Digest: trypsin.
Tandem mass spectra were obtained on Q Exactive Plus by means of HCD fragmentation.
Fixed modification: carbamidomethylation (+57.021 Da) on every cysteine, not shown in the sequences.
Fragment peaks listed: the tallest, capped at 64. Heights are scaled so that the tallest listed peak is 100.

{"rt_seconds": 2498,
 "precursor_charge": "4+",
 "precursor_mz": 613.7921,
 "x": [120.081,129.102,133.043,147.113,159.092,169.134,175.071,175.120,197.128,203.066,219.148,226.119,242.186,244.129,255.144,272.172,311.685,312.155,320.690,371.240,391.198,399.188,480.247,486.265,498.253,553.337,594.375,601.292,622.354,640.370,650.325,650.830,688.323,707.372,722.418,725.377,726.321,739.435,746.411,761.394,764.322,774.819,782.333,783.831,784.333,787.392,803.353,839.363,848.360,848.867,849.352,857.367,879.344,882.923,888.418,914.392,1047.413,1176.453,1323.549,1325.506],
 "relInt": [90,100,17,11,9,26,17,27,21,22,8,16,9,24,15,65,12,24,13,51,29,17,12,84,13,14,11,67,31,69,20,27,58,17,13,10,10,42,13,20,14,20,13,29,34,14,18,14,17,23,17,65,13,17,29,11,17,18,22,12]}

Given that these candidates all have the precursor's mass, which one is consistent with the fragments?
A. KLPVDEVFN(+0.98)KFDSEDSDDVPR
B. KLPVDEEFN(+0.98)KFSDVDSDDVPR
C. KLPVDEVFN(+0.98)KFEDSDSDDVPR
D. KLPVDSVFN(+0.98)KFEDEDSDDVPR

D
Series b and y, matched ions: 10 for A, 10 for B, 10 for C and 19 for D.

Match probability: 98%
Matched peaks: 175.120 [y1+] | 272.172 [y2+] | 371.240 [y3+] | 486.265 [y4+] | 601.292 [y5+] | 688.323 [y6+] | 803.353 [y7+] | 1047.413 [y9+] | 1176.453 [y10+] | 1323.549 [y11+] | 726.321 [y12++] | 783.831 [y13++] | 857.367 [y14++] | 242.186 [b2+] | 553.337 [b5+] | 640.370 [b6+] | 320.690 [b6++] | 739.435 [b7+] | 882.923 [b15++] | 255.144 [y2-NH3+] | 914.392 [y8-H2O+] | 774.819 [y13-H2O++] | 848.360 [y14-H2O++] | 848.867 [y14-NH3++] | 622.354 [b6-H2O+] | 311.685 [b6-H2O++] | 722.418 [b7-NH3+] | 169.134 [internal PV-CO] | 175.071 [internal DS-CO] | 197.128 [internal PV] | 203.066 [internal DS] | 244.129 [internal N(+0.98)K] | 312.155 [internal PVD] | 391.198 [internal FN(+0.98)K] | 399.188 [internal PVDS] | 498.253 [internal PVDSV] | 120.081 [F immonium] | 784.333 [y13++ isotope]